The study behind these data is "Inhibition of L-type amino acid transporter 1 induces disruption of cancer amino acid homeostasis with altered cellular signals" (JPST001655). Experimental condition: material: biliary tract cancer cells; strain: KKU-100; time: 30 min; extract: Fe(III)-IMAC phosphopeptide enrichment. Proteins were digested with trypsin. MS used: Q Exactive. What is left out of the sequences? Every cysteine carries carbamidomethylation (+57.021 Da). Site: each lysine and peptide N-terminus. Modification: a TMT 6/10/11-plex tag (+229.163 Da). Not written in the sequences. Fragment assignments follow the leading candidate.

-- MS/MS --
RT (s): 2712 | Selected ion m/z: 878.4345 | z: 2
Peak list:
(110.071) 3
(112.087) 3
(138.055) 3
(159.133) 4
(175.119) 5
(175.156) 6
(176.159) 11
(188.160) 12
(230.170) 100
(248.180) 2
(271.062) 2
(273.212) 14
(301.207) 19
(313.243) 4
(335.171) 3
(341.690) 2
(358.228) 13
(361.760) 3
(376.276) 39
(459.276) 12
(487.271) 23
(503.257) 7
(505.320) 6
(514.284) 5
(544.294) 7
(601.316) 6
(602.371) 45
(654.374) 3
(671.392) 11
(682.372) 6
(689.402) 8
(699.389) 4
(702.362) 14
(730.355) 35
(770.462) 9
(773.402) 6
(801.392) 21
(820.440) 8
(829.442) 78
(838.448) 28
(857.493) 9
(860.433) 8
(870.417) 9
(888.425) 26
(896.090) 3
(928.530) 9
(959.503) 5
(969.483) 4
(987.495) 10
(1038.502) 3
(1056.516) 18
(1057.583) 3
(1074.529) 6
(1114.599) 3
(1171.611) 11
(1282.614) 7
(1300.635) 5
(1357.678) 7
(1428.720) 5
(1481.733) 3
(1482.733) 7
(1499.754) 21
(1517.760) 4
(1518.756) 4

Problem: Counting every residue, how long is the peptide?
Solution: Residue count: 13.

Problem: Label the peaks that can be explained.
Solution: 376.28 y1, 505.32 y2, 602.37 y3, 301.21 b1, 358.23 b2, 487.27 b3, 544.29 b4, 601.32 b5, 730.36 b6, 801.39 b7, 888.43 b8, 987.50 b9, 671.39 y4-H3PO4, 770.46 y5-H3PO4, 857.49 y6-H3PO4, 928.53 y7-H3PO4, 1057.58 y8-H3PO4, 1114.60 y9-H3PO4, 1171.61 y10-H3PO4, 1357.68 y12-H3PO4, 870.42 b8-H2O, 969.48 b9-H2O, 1056.52 b10-H3PO4, 1282.61 b12-H3PO4, 273.21 a1, 459.28 a3, 702.36 a6, 773.40 a7, 860.43 a8, 959.50 a9, 829.44 precursor-H3PO4²⁺, 230.17 whole tag

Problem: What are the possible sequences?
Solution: {"AGEGGEASVS(+79.97)PEK": 0.99}

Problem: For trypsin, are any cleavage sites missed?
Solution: Count: 0.